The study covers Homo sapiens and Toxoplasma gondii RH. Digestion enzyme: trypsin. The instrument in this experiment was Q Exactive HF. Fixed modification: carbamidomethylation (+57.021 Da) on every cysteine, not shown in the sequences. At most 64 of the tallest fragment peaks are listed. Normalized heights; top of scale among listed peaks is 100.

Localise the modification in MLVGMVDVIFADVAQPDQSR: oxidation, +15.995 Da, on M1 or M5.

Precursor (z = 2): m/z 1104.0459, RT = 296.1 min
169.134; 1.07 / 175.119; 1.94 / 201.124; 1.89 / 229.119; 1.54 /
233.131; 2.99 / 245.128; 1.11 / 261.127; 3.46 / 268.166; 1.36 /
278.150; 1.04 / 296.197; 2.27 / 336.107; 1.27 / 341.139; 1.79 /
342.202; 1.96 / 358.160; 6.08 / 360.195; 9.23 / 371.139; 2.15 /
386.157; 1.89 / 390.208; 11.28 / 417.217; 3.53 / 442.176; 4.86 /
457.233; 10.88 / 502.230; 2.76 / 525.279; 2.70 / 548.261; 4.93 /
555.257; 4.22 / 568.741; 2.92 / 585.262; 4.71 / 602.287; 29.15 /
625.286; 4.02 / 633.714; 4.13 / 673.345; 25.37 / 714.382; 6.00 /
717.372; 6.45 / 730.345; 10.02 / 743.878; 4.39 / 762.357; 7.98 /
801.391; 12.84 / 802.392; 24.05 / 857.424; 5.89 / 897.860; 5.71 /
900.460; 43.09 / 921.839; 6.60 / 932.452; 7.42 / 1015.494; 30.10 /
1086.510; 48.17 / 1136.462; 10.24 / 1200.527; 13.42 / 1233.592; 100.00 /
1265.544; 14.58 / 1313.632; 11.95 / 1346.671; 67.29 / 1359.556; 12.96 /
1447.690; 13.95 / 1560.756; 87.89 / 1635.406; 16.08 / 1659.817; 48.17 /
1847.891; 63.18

The signal assigned to b3 at 360.195, b4 at 417.217 and y17 at 1847.891 is compatible with M1 and not with M5. Site assignment: M1 (M[Oxidation]LVGMVDVIFADVAQPDQSR).

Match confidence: very strong
Labelled peaks: {"175.119": "y1", "233.131": "a2", "245.128": "y2-NH3", "261.127": "b2", "296.197": "b3-CH4SO", "360.195": "b3", "390.208": "y3", "417.217": "b4", "548.261": "b5", "585.262": "y5-NH3", "602.287": "y5", "730.345": "y6", "762.357": "b7", "801.391": "y7", "900.460": "y8", "1015.494": "y9", "1086.510": "y10", "1233.592": "y11", "1346.671": "y12", "1560.756": "y14", "1659.817": "y15", "1847.891": "y17"}
Another precursor seems to contribute: DIEVLFLLEAM[Oxidation]DEPCIQR, 2+, precursor 1104.04. Ions: b2 229.119, b3 358.160, b4 457.233, y5 673.345, y6 802.392